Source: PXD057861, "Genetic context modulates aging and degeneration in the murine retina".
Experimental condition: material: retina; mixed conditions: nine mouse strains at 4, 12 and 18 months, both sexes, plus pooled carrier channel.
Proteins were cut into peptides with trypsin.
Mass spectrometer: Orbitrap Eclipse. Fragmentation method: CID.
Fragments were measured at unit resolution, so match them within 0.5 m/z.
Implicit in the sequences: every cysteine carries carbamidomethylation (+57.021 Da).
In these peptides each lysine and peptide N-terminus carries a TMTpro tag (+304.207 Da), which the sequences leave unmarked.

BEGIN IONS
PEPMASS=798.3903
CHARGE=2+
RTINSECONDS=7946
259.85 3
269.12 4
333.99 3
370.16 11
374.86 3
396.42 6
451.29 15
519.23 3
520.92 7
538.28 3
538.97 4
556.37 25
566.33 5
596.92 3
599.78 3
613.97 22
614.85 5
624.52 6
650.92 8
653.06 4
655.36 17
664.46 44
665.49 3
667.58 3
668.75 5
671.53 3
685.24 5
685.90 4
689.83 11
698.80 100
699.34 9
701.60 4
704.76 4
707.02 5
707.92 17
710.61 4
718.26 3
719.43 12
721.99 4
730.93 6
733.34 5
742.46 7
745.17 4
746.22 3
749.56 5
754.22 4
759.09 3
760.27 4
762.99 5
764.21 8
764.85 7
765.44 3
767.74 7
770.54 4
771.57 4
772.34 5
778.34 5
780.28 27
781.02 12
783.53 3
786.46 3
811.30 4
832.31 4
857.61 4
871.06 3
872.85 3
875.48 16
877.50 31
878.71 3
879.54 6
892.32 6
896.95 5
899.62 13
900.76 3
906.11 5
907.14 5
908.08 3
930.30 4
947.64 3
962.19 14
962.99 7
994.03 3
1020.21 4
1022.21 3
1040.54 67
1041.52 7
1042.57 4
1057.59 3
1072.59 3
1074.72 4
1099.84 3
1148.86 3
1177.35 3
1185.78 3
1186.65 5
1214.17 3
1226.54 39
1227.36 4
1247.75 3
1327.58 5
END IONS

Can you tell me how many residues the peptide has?
It contains 10 residues.

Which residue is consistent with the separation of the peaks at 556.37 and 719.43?
The residue matching the gap of 163.06 is tyrosine (Y), residue mass 163.06.

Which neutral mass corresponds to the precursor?
1594.766 Da; that is (m/z − 1.00728) times 2.

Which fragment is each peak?
- 1040.54: b6
- 1226.54: b7
- 877.50: b5
- 556.37: y4
- 719.43: y5
- 370.16: y3
- 1041.52: b6 13C
- 1327.58: b8
- 832.31: y6
- 1227.36: b7 13C
- 269.12: y2
- 538.28: y4-H2O

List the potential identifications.
GWDTLYWTSY
Reliability: firm

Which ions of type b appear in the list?
b5, b6, b7 and b8.

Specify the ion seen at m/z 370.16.
mz=370.16; ion=y3; description=the last 3 residues (TSY), charge 1+

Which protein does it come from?
Prolow-density lipoprotein receptor-related protein 1 (Lrp1, Q91ZX7), residues 2294 to 2303.

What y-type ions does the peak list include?
y2, y3, y4, y5 and y6.